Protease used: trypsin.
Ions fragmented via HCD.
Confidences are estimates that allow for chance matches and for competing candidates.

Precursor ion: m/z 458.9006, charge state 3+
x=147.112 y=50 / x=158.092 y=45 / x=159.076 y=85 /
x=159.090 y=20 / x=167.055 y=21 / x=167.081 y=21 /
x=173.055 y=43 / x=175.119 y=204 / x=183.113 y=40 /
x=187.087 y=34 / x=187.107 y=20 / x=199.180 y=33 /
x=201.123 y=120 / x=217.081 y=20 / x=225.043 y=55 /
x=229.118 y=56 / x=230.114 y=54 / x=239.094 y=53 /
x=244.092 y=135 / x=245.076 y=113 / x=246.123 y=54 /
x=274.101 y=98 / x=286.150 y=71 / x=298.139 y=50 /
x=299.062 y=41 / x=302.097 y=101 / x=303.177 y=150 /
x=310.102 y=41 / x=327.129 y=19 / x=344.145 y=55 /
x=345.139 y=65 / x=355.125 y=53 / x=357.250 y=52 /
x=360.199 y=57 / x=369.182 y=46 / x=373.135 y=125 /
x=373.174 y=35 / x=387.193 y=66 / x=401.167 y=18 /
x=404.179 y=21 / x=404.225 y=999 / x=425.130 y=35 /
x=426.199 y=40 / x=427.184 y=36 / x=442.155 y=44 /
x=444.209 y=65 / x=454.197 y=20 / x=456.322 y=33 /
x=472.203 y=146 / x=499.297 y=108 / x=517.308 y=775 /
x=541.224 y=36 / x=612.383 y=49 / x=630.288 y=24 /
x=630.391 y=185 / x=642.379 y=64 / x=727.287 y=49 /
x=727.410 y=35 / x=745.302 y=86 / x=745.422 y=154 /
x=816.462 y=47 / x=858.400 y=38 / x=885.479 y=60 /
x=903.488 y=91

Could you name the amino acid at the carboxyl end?
Residue: arginine (R).

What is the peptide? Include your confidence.
AGDEVSADLLTQR
Match probability: 99%

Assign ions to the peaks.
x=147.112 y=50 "?" / x=158.092 y=45 "y1-NH3" / x=159.076 y=85 "internal-SA" /
x=159.090 y=20 "?" / x=167.055 y=21 "?" / x=167.081 y=21 "?" /
x=173.055 y=43 "internal-GD" / x=175.119 y=204 "y1" / x=183.113 y=40 "?" /
x=187.087 y=34 "?" / x=187.107 y=20 "internal-VS" / x=199.180 y=33 "?" /
x=201.123 y=120 "internal-EV-CO" / x=217.081 y=20 "internal-DE-CO" / x=225.043 y=55 "?" /
x=229.118 y=56 "internal-EV" / x=230.114 y=54 "internal-TQ" / x=239.094 y=53 "?" /
x=244.092 y=135 "b3" / x=245.076 y=113 "internal-DE" / x=246.123 y=54 "?" /
x=274.101 y=98 "internal-SAD" / x=286.150 y=71 "y2-NH3" / x=298.139 y=50 "?" /
x=299.062 y=41 "?" / x=302.097 y=101 "internal-GDE" / x=303.177 y=150 "y2" /
x=310.102 y=41 "?" / x=327.129 y=19 "?" / x=344.145 y=55 "internal-DEV" /
x=345.139 y=65 "a4" / x=355.125 y=53 "b4-H2O" / x=357.250 y=52 "?" /
x=360.199 y=57 "?" / x=369.182 y=46 "?" / x=373.135 y=125 "b4" /
x=373.174 y=35 "internal-VSAD" / x=387.193 y=66 "?" / x=401.167 y=18 "internal-GDEV" /
x=404.179 y=21 "?" / x=404.225 y=999 "y3" / x=425.130 y=35 "?" /
x=426.199 y=40 "?" / x=427.184 y=36 "?" / x=442.155 y=44 "?" /
x=444.209 y=65 "a5" / x=454.197 y=20 "b5-H2O" / x=456.322 y=33 "?" /
x=472.203 y=146 "b5" / x=499.297 y=108 "y4-H2O" / x=517.308 y=775 "y4" /
x=541.224 y=36 "b6-H2O" / x=612.383 y=49 "y5-H2O" / x=630.288 y=24 "?" /
x=630.391 y=185 "y5" / x=642.379 y=64 "?" / x=727.287 y=49 "b8-H2O" /
x=727.410 y=35 "y6-H2O" / x=745.302 y=86 "b8" / x=745.422 y=154 "y6" /
x=816.462 y=47 "y7" / x=858.400 y=38 "?" / x=885.479 y=60 "y8-H2O" /
x=903.488 y=91 "y8"